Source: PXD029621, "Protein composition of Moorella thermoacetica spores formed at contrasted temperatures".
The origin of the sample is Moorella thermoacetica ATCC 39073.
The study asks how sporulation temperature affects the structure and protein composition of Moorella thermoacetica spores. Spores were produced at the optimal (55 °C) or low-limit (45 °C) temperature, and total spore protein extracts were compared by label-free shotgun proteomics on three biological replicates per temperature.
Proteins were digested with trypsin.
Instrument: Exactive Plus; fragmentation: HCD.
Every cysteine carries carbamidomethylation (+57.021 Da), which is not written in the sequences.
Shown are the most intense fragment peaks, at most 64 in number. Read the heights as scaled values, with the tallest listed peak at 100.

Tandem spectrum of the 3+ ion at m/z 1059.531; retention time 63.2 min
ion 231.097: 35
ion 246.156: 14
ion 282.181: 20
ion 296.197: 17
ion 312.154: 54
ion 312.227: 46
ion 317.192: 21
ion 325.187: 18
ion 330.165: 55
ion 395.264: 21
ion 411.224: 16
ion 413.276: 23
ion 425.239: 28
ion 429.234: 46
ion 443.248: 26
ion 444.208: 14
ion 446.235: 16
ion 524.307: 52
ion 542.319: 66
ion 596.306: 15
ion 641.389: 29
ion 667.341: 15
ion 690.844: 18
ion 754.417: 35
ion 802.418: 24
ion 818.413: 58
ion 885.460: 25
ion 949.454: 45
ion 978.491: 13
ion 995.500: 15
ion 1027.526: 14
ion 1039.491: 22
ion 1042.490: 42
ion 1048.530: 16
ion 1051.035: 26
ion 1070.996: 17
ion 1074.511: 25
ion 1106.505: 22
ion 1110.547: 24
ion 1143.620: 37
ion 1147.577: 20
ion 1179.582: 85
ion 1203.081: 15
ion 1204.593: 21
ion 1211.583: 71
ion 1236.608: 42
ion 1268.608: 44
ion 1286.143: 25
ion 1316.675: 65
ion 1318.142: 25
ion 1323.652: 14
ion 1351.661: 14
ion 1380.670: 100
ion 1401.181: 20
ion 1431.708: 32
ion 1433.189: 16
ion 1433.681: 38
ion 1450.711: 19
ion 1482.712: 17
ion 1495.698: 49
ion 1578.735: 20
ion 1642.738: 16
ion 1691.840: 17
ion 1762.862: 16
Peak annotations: 1380.670 = y12; 1179.582 = y22-CH4SO++; 1211.583 = y22++; 542.319 = b5; 1316.675 = y12-CH4SO; 818.413 = y7; 330.165 = int(VTE); 312.154 = int(VTE-H2O); 524.307 = b5-H2O; 1495.698 = y13; 312.227 = b3; 429.234 = int(VTEV); 949.454 = y8; 1268.608 = y23++; 1236.608 = y23-CH4SO++; 1433.681 = y26++ isotope; 754.417 = y7-CH4SO; 231.097 = int(TE); 1431.708 = y13-CH4SO; 641.389 = b6; 443.248 = int(IVTE); 1286.143 = y24-CH4SO++; 885.460 = y8-CH4SO; 1074.511 = y20-CH4SO++; 1318.142 = y24++; 413.276 = b4; 1106.505 = y20++; 317.192 = y3; 395.264 = b4-H2O; 1578.735 = y14-CH4SO; 1401.181 = y26-CH4SO++; 282.181 = int(PIA); 1450.711 = y27-CH4SO++; 690.844 = y12++; 325.187 = int(NPI); 1482.712 = y27++; 1070.996 = y19++; 1642.738 = y14; 1433.189 = y26++; 1048.530 = y9; 1762.862 = y16-CH4SO; 446.235 = y4; 596.306 = int(PIAANE); 1203.081 = y22-NH3++; 246.156 = y2; 444.208 = int(TEVN); 1323.652 = y11
Peptide candidates:
* VIVTEVNPIAANEALM[Oxidation]DGFQVMPM[Oxidation]KEAAR, probability 0.80
* VIVTEVNPIAANEALM[Oxidation]DGFQVM[Oxidation]PMKEAAR, probability 0.15
Same sequence; the site is what is uncertain.
Measured neutral mass: 3175.571 Da